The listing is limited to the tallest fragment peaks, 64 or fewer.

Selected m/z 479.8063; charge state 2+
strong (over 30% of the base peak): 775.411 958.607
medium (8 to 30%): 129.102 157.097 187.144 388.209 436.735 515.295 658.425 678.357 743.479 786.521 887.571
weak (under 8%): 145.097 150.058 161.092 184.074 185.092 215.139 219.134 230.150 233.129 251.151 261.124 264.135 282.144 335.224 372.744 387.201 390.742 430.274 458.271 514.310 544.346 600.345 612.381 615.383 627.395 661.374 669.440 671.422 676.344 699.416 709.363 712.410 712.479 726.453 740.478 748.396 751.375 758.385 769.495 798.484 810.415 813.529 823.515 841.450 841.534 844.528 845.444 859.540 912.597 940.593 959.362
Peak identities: [(958.607, "prec"), (786.521, "y7"), (658.425, "y6"), (887.571, "y8"), (740.478, "b7"), (823.515, "b8-18"), (841.534, "b8"), (219.134, "y2"), (769.495, "y7-17"), (712.479, "a7"), (813.529, "a8"), (145.097, "a2"), (627.395, "b6"), (514.310, "b5")]
Suggested sequence: ATKGRILTV, 99%
PTMs: none | Monoisotopic mass: 957.5971 Da | Precursor mass error: +1.0 ppm | Cleavages seen: 7 of 8 | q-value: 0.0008 | From protein: Transketolase (TKT, P29401) | Protein's organism: Homo sapiens | Precursor neutral mass: 957.598 Da

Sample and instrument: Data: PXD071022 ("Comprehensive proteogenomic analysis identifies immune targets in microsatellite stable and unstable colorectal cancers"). Sample from Homo sapiens. The sample: material: primary tumor tissue (colon); clinical group: colorectal adenocarcinoma; extract: HLA class I peptides (W6/32 immunoprecipitation). The experiment did not involve protease digestion of the sample. MS/MS acquired on Orbitrap Ascend.